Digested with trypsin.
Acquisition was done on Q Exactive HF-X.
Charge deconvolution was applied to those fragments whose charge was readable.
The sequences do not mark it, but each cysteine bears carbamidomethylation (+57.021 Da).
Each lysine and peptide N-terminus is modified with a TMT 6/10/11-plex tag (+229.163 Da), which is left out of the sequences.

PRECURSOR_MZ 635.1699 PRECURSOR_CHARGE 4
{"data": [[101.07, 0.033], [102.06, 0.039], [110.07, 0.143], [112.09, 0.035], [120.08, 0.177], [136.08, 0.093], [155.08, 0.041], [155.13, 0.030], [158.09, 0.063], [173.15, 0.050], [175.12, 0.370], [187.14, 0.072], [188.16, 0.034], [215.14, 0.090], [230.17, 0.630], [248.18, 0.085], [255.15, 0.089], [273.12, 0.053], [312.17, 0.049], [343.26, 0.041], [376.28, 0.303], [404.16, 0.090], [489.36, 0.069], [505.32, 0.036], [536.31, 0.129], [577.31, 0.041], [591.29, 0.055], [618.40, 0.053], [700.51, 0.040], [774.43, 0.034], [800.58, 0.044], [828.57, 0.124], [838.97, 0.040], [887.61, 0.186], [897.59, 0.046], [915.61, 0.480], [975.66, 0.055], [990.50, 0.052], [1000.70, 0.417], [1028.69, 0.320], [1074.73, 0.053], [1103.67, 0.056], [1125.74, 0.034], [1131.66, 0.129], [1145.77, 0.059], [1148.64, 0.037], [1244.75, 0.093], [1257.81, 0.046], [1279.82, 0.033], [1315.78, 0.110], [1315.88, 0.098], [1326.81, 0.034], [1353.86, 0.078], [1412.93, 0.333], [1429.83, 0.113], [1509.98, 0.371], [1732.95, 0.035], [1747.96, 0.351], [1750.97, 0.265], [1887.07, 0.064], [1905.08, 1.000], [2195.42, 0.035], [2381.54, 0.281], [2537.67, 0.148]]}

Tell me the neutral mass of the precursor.
2536.650 Da, obtained as 4 × (m/z − 1.00728).

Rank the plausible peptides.
LKQSLPPGLAVKELK (0.99)

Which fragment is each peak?
immonium Q at 101.07; immonium E at 102.06; intact tag at 230.17; b(1) at 343.26; y(1) at 376.28; y(2) at 489.36; y(3) at 618.40; b(2) at 700.51; a(3) at 800.58; b(3) at 828.57; a(4) at 887.61; b(4)-H2O at 897.59; b(4) at 915.61; y(4) at 975.66; a(5) at 1000.70; b(5) at 1028.69; y(5) at 1074.73; b(6) at 1125.74; y(6) at 1145.77; b(8) at 1279.82; y(8) at 1315.88; y(9) at 1412.93; y(10) at 1509.98; y(14) at 2195.42; parent at 2537.67

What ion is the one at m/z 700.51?
The m/z 700.51 peak is b(2), meaning the first 2 residues (LK), charge 1+.

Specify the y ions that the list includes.
y1, y2, y3, y4, y5, y6, y8, y9, y10 and y14.

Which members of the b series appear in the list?
b1, b2, b3, b4, b5, b6 and b8.

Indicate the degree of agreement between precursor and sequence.
We calculate m/z 635.1696, so the error is +0.5 ppm.